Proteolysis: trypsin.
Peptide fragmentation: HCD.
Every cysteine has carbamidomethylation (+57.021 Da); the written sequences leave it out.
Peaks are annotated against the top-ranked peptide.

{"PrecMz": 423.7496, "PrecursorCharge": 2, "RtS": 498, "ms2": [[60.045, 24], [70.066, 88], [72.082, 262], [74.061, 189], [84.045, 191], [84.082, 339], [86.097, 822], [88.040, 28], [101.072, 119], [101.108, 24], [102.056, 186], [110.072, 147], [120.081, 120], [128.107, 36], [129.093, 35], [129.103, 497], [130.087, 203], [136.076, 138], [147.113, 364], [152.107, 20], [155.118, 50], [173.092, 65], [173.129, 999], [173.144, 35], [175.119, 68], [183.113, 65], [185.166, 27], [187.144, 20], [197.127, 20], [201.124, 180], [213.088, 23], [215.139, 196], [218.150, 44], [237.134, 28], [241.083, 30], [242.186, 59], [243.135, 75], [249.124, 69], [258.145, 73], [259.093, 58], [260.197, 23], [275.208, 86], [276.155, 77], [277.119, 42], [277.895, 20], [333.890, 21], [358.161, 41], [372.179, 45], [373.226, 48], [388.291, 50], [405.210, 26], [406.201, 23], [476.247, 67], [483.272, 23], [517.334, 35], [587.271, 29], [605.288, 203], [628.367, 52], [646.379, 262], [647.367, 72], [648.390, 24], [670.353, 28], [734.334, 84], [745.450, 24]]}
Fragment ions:
147.113	y1 +K
275.208	y2 +K
388.291	y3 +L
517.334	y4 +E
646.379	y5 +E
745.450	y6 +V
373.226	y6^2+
201.124	b2 +TV
129.103	y1-18
130.087	y1-17
628.367	y5-18
183.113	b2-18
74.061	a1
173.129	a2
215.139	int EL-28
241.083	int EE-18
242.186	int LK
243.135	int EL
259.093	int EE
358.161	int VEE
372.179	int EEL
72.082	immonium V
84.045	immonium E-18
84.082	immonium K-17
86.097	immonium L/I
101.108	immonium K
102.056	immonium E
Candidates:
1. TVEELKK [tentative]
2. TVEEIKK [tentative]
Observed mass: 845.485 Da